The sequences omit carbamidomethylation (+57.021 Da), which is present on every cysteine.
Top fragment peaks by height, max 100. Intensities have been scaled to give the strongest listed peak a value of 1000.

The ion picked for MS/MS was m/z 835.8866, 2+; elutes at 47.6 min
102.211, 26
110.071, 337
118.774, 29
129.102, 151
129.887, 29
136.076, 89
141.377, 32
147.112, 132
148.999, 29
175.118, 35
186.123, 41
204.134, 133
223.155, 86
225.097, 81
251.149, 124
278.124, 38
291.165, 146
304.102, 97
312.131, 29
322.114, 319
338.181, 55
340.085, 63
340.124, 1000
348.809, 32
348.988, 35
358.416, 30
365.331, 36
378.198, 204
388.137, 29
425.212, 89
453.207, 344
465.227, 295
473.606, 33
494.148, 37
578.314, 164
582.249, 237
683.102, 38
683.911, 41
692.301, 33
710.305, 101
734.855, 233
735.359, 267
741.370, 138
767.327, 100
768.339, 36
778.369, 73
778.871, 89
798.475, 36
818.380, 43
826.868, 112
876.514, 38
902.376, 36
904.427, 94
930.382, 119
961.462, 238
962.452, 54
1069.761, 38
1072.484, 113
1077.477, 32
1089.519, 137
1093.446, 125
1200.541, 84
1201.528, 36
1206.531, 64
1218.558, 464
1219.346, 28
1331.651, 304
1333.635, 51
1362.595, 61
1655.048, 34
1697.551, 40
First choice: DSHIEQGYYLSSSGK
Chance of being right: 0.99
Mods: none | Calculated mass: 1669.7584 Da | Explained intensity: 86% | Backbone bonds with an ion: 14 of 14 | Stretches of unproven order: none
Labelled peaks: 340.124 is b3, 1218.558 is y11, 453.207 is b4, 110.071 is H immonium, 322.114 is b3-H2O, 1331.651 is y12, 465.227 is y5, 735.359 is y13++ isotope, 961.462 is y9, 582.249 is b5, 734.855 is y13++, 378.198 is y4, 578.314 is y6, 129.102 is y1-H2O, 291.165 is y3, 741.370 is y7, 1089.519 is y10, 204.134 is y2, 147.112 is y1, 1093.446 is b9, 251.149 is HI internal, 930.382 is b8, 1072.484 is y10-NH3, 826.868 is parent-H2O++, 710.305 is b6, 767.327 is b7, 904.427 is y8, 136.076 is Y immonium, 425.212 is a4, 778.871 is y14++ isotope, 223.155 is HI-CO internal, 1200.541 is y11-H2O, 225.097 is SH internal, 778.369 is y14++, 1206.531 is b10, 1362.595 is b12-H2O, 338.181 is SHI internal, 186.123 is y2-H2O, 1201.528 is y11-NH3, 692.301 is b6-H2O, 312.131 is a3

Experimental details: The sample was obtained from Marchantia polymorpha. Proteolysis: trypsin. Fragmentation by HCD; spectra measured on Q Exactive Plus.